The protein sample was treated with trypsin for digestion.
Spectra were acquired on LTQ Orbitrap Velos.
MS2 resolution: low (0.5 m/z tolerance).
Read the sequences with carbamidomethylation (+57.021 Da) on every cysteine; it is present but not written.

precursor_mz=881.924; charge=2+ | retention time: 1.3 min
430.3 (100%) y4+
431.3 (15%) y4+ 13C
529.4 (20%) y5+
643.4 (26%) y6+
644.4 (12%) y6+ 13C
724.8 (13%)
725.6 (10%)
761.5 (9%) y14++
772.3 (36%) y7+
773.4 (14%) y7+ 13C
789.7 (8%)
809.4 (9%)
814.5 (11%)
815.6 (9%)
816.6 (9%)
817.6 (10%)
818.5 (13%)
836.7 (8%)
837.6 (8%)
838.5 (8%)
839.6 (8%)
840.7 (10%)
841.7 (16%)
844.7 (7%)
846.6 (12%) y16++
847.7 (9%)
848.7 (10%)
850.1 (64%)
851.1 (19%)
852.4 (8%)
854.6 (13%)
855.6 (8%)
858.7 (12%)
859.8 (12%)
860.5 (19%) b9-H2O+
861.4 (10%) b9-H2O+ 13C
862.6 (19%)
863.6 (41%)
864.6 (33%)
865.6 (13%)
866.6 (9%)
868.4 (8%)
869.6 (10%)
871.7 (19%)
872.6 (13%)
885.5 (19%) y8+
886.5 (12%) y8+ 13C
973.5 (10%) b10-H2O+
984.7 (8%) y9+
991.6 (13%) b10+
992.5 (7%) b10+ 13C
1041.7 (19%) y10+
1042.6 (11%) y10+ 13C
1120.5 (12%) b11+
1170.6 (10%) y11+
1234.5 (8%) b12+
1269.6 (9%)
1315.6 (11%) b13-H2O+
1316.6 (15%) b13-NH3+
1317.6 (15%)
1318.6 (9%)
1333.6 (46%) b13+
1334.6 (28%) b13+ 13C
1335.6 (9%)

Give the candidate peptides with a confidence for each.
  AGLGM[Oxidation]M[Oxidation]EGVLENVPSAR | very strong, 99%

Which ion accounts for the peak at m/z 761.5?
m/z 761.5: y14++, the last 14 residues (GMMEGVLENVPSAR), charge 2+.

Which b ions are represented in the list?
b10, b11, b12 and b13.

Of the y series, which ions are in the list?
y4, y5, y6, y7, y8, y9, y10, y11, y14 and y16.